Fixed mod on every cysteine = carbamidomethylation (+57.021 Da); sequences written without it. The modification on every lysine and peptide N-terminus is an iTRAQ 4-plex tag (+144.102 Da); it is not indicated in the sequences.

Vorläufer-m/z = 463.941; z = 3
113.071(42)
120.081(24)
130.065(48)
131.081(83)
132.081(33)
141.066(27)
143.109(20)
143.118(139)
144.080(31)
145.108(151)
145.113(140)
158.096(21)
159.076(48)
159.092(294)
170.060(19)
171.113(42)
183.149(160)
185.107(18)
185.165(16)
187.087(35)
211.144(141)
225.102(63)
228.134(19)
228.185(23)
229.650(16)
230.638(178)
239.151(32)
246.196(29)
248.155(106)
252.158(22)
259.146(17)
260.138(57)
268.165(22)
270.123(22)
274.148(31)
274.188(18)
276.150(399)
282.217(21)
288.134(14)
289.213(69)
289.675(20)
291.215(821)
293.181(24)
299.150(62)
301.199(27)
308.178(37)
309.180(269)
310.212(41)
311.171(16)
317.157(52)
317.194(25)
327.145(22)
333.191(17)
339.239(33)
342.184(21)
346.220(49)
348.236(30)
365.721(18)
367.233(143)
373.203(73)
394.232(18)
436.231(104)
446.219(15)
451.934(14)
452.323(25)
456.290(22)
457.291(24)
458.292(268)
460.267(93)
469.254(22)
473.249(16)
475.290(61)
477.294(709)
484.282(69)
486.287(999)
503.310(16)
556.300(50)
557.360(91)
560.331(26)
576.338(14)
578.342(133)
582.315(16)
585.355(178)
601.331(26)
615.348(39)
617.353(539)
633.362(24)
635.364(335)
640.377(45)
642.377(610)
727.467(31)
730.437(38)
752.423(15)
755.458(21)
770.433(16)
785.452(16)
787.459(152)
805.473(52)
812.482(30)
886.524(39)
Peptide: MPLVGLGTWK [tentative, 50%] or MPIVGLGTWK [tentative, 50%]
These differ only by I and L, which have the same mass.
Assignments for the first candidate: 131.081 internal GT-CO | 141.066 internal GT-H2O | 143.118 internal GL-CO | 145.108 tag ion | 159.076 internal GT | 159.092 Imm-W | 171.113 internal GL | 183.149 internal PL-CO | 211.144 internal PL | 228.134 internal GLG | 230.638 y2-NH3++ | 239.151 y2++ | 248.155 a1 | 260.138 internal TW-CO | 270.123 internal TW-H2O | 274.188 y1-NH3 | 276.150 b1 | 288.134 internal TW | 289.675 y3++ | 291.215 y1 | 309.180 y4-H2O++ | 310.212 internal PLV | 365.721 y5-H2O++ | 367.233 internal PLVG | 373.203 b2 | 394.232 y6-H2O++ | 458.292 a3 | 460.267 y2-NH3 | 477.294 y2 | 486.287 b3 | 557.360 a4 | 560.331 y3-H2O | 578.342 y3 | 585.355 b4 | 617.353 y4-H2O | 635.364 y4 | 642.377 b5 | 727.467 a6 | 730.437 y5-H2O | 755.458 b6 | 787.459 y6-H2O | 805.473 y6 | 812.482 b7 | 886.524 y7-H2O

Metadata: Sampled organism(s): Mus musculus. Recorded for this sample: material: sperm; itraq mix: Cmtm4 knockout and wild type. Proteolysis: trypsin. Source instrument: Q Exactive.